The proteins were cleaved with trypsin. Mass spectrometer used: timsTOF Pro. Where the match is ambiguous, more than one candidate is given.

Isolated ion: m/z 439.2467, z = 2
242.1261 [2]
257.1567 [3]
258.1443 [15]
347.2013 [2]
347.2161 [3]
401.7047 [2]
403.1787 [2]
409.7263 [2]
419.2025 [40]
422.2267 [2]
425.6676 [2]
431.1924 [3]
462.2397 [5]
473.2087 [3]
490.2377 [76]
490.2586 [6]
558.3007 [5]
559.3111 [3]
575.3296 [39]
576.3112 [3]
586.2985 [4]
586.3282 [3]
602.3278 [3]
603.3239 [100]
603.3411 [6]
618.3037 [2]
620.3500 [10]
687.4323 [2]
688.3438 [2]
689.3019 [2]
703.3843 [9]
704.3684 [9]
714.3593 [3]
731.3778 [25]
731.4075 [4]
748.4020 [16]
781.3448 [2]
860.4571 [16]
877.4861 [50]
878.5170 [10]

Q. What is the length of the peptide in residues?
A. Its length is 7 residues.

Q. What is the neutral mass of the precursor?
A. M = (m/z − 1.00728) × 2 = 876.479 Da.

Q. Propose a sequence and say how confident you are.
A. RFDAIQK
Match confidence: 85%
Alternative assignments: another sequence or form (prob. 15%)

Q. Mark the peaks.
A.
603.3239 b(5)
490.2377 b(4)
877.4861 parent
419.2025 b(3)
575.3296 a(5)
731.3778 b(6)
258.1443 y(2)-NH3
703.3843 y(6)-H2O
704.3684 y(6)-NH3
586.2985 b(5)-NH3
714.3593 b(6)-NH3
473.2087 b(4)-NH3

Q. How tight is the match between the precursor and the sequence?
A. m/z (calc) = 439.2482; error = -3.3 ppm.

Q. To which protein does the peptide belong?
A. Lysine--tRNA ligase (lysS, B8GXH3), residues 193 to 199.